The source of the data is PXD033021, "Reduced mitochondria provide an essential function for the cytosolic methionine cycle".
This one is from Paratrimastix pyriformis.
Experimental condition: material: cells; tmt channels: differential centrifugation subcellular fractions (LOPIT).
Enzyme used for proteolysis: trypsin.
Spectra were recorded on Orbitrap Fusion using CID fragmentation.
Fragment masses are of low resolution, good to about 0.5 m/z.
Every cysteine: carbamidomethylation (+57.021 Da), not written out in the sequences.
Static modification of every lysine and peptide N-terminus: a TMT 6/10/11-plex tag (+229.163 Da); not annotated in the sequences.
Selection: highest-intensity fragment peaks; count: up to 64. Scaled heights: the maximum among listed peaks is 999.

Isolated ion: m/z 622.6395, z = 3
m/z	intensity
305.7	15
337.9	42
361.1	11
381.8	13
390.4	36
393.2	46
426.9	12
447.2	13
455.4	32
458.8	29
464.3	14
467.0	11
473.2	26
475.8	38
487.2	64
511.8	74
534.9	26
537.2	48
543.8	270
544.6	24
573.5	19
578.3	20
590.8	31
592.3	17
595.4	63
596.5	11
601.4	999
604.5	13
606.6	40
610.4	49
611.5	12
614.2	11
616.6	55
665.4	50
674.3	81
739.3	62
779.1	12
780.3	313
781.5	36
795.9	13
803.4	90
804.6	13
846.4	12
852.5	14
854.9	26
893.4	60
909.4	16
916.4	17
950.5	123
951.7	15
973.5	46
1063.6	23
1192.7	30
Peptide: YANSDIGIEHM(ox)NTR
How sure: confident
Modified residues: oxidation on M11 | Elemental formula: C75[13C]4H125N22[15N]O27S | Theoretical neutral mass: 1864.8941 Da | Error: +1.4 ppm | Bonds covered: 9 of 13 | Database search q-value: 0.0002 | Measured neutral mass: 1864.897 Da | Stretches of unproven order: A2-N3, M11-R14
Labelled peaks: 337.9 = y5^2+, 393.2 = b1, 458.8 = y7^2+, 475.8 = b7^2+, 487.2 = y8^2+, 534.9 = y9-18^2+, 537.2 = y4, 543.8 = y9^2+, 578.3 = b3, 601.4 = y10^2+, 674.3 = y5, 780.3 = b5, 781.5 = b5 iso1, 803.4 = y6, 893.4 = b6, 916.4 = y7, 950.5 = b7, 973.5 = y8, 1063.6 = b8, 1192.7 = b9